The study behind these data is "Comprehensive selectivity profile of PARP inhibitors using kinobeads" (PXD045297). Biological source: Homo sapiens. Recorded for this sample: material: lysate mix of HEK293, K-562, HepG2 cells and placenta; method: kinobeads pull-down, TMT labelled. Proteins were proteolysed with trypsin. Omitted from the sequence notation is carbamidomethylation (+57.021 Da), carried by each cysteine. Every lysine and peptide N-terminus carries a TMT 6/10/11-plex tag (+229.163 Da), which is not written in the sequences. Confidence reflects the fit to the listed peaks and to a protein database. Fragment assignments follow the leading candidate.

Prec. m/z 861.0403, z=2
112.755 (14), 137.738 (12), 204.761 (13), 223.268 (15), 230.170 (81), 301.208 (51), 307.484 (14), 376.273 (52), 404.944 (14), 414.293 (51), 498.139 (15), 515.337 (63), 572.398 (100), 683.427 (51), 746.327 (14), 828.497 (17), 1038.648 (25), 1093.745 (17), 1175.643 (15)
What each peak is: 230.170 -> whole tag; 301.208 -> b1; 376.273 -> y1; 414.293 -> b2; 515.337 -> b3; 572.398 -> y3; 683.427 -> b5; 1038.648 -> y7
Proposed peptides:
1) AITPAPIQQPVK: 99%
Elemental formula: C74[13C]8H139N17[15N]2O20 | Theoretical neutral mass: 1720.0653 Da | Mass error: +0.4 ppm | Intensity explained: 75% | Species: Homo sapiens | Observed mass: 1720.066 Da | Cleavage: one end was not made by the enzyme | Stretches of unproven order: P4-A5, P6-Q9, P10-V11